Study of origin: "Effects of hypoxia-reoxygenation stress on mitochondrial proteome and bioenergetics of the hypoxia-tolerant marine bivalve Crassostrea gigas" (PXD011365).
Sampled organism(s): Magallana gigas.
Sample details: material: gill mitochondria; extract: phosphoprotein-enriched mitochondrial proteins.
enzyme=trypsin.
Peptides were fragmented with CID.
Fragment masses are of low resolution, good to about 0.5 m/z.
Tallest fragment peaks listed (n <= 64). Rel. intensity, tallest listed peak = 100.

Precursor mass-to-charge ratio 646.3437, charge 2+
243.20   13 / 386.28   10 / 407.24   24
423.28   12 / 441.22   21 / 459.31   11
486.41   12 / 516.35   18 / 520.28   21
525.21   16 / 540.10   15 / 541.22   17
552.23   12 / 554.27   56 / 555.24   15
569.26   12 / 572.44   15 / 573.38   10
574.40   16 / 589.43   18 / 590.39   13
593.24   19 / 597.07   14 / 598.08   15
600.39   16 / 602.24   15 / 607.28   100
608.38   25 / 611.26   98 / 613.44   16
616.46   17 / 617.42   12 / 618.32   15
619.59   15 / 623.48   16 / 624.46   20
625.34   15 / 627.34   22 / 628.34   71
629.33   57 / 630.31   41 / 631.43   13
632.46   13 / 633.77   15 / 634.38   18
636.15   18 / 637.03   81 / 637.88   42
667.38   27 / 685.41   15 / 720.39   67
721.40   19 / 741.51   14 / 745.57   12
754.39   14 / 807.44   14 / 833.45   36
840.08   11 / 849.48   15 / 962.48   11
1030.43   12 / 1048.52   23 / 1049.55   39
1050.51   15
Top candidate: ELSELLSIMEK
How sure: near certain, 99%
Modified residues: none | Calculated mass: 1290.6741 Da | Error: -1.0 ppm | Share of listed intensity explained: 40% | Bonds covered: 7 of 10 | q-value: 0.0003 | Measured neutral mass: 1290.673 Da | Order not fixed by the main ion series: E1-L2, M9-K11
Assignments: 607.28 is y5 | 637.03 is prec-H2O 2+ | 720.39 is y6 | 554.27 is b5-H2O | 1049.55 is y9 | 833.45 is y7 | 667.38 is b6-H2O | 608.38 is y5 13C | 407.24 is y3 | 520.28 is y4 | 441.22 is b4-H2O | 721.40 is y6 13C | 1050.51 is y9 13C | 555.24 is b5-H2O 13C | 685.41 is b6 | 754.39 is b7-H2O | 243.20 is b2 | 962.48 is y8 | 459.31 is b4